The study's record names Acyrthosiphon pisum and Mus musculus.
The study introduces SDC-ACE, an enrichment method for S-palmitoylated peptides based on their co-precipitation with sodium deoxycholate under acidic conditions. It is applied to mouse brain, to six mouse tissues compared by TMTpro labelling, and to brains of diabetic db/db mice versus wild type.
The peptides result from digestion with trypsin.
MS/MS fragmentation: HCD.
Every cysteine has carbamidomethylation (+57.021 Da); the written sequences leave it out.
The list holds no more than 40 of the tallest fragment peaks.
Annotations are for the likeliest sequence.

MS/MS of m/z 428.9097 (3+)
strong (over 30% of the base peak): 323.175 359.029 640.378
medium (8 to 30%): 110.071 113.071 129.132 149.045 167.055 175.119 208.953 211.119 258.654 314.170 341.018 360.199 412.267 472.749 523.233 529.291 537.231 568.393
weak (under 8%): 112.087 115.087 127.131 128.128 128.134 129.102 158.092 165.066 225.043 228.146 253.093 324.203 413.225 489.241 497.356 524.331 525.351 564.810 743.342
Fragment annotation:
| m/z | ion |
|---|---|
| 175.12 | y1 |
| 360.20 | y3 |
| 258.65 | y4 2+ |
| 323.18 | y5 2+ |
| 472.75 | y8 2+ |
| 529.29 | y9 2+ |
| 228.15 | b2 |
| 412.27 | b4 |
| 525.35 | b5 |
| 640.38 | b6 |
| 158.09 | y1-NH3 |
| 314.17 | y5-H2O 2+ |
| 743.34 | y6-NH3 |
| 211.12 | b2-NH3 |
| 324.20 | b3-NH3 |
| 497.36 | a5 |
| 112.09 | R-NH3 immonium |
Candidate sequences:
1) ARIALDERGQR (confidence 0.99)
Modifications: none
Molecular formula: C52H93N21O17
Theoretical neutral mass: 1283.7058 Da
Mass error: +1.1 ppm
Bond coverage: 8 of 10
Protein match: Syntaxin-binding protein 5-like (Stxbp5l, Q5DQR4)
Species: Mus musculus
Observed mass: 1283.707 Da